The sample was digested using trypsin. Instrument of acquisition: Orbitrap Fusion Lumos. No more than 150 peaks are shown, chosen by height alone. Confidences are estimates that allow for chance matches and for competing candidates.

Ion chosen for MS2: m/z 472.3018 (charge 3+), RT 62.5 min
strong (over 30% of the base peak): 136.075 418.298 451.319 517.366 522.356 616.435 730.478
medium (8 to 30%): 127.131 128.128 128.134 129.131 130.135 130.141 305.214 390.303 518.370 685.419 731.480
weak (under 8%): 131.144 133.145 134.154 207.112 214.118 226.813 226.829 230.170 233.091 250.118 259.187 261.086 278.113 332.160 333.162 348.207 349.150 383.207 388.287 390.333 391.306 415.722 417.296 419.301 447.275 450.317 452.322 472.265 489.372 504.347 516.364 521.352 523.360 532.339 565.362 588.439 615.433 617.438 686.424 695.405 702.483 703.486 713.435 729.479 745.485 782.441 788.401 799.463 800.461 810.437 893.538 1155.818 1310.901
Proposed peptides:
1) [+304.2071]-IVVNYAK[+304.2071]	0.99
PTMs: a TMTpro tag on the N-terminus and a TMTpro tag on K7 | Calculated mass: 1413.8841 Da | Mass error: -0.4 ppm | Share of listed intensity explained: 91% | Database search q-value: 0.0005 | Stretches of unproven order: none
What each peak is:
reporter ion: 127.131
reporter ion: 128.128
reporter ion: 128.134
reporter ion: 129.131
reporter ion: 130.135
reporter ion: 130.141
reporter ion: 131.144
reporter ion: 133.145
reporter ion: 134.154
imm(Y): 136.075
internal-VN: 214.118
internal-NY-CO: 250.118
internal-NY: 278.113
tag ion: 305.214
internal-NYA: 349.150
a1: 390.303
a1 isotope: 391.306
b1: 418.298
b1 isotope: 419.301
y1: 451.319
y1 isotope: 452.322
a2: 489.372
y2-H2O: 504.347
b2: 517.366
b2 isotope: 518.370
y2: 522.356
y2 isotope: 523.360
a3: 588.439
b3: 616.435
b3 isotope: 617.438
y3: 685.419
y3 isotope: 686.424
a4: 702.483
a4 isotope: 703.486
b4: 730.478
b4 isotope: 731.480
y4-NH3: 782.441
y4: 799.463
y4 isotope: 800.461
b5: 893.538